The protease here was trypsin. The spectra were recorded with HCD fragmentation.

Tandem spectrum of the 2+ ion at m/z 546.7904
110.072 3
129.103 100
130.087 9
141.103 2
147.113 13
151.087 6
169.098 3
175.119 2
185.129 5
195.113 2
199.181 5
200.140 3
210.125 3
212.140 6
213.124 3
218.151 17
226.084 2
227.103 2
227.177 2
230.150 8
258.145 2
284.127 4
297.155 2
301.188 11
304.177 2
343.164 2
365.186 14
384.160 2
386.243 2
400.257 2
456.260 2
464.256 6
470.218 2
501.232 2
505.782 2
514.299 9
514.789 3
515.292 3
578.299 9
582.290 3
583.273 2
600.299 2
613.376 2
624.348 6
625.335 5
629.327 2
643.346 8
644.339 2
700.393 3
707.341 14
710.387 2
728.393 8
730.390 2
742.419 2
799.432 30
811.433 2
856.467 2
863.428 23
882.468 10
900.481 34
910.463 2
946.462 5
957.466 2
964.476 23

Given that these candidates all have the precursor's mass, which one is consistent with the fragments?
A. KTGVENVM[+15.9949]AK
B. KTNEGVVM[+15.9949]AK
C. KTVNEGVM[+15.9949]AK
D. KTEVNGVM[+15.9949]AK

KTGVENVM[+15.9949]AK (A). Matching b and y ions: 14 for A, 10 for B, 10 for C and 10 for D.

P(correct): 99%
Peak identities:
ion	m/z
y1-H2O	129.10
y1-NH3	130.09
y1	147.11
y2-H2O	200.14
b2-H2O	212.14
b2-NH3	213.12
y2	218.15
b2	230.15
b5^2+	258.15
y3-CH4SO	301.19
int VEN	343.16
y3	365.19
b4	386.24
y4-CH4SO	400.26
y4	464.26
y5-CH4SO	514.30
prec-CH4SO^2+	514.79
prec-CH4SO^2+ iso1	515.29
y5	578.30
b6	629.33
y6-CH4SO	643.35
y6	707.34
b7-H2O	710.39
b7	728.39
y8-CH4SO	799.43
b8-CH4SO	811.43
y8	863.43
b9-CH4SO	882.47
y9-CH4SO	900.48
b9	946.46
y9	964.48